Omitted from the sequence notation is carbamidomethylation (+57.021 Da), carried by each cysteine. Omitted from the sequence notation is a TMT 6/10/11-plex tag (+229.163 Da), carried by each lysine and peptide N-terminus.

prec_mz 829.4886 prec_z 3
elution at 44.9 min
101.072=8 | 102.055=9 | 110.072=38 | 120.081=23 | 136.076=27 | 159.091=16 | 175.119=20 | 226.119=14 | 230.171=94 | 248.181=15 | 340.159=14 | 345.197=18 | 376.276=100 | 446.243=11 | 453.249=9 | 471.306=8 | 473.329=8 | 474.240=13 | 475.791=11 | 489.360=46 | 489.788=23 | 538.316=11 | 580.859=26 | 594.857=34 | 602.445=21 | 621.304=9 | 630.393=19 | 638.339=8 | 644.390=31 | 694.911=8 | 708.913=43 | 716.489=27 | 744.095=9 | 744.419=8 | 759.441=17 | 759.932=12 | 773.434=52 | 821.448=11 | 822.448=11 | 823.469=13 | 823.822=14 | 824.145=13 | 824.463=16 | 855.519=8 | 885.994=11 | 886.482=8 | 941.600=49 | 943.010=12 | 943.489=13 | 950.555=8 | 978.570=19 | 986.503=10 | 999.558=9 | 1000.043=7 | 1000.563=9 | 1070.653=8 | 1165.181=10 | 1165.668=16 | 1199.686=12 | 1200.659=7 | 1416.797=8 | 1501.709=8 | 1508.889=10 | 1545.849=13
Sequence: DEFKPLVEEPQNLIK
Confidence in the match: 0.99
Formula: C106[13C]12H191N22[15N]3O32
Calculated mass: 2485.4401 Da
Mass error: +1.6 ppm
Backbone bonds with an ion: 13 of 14
Protein match: Albumin (ALB, P02768)
Location: 399-413
Observed mass: 2485.444 Da
Order taken from the database: P10-Q11
Peak identities:
imm. Q: 101.072
imm. E: 102.055
imm. F: 120.081
internal PQ: 226.119
cleaved tag: 230.171
internal PQN: 340.159
b1: 345.197
y1: 376.276
a2: 446.243
internal PQNL: 453.249
y6^2: 471.306
b2: 474.240
y2: 489.360
b4^2: 489.788
b5^2: 538.316
b6^2: 594.857
y3: 602.445
b3: 621.304
b7^2: 644.390
b8^2: 708.913
y4: 716.489
b9^2: 773.434
prec-17^3: 823.822
b11^2: 885.994
y6: 941.600
b12^2: 943.010
b4: 978.570
b13^2: 999.558
y7: 1070.653
y8: 1199.686
y11: 1508.889
b9: 1545.849

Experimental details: The sample was sourced from Homo sapiens. Conditions of this sample: run type: fraction series; material: synovial tissue; mixed groups: rheumatoid arthritis pools and osteoarthritis pools; extract: high pH reversed-phase peptide fraction. Protein digestion was performed with trypsin. Instrument: Q Exactive, HCD.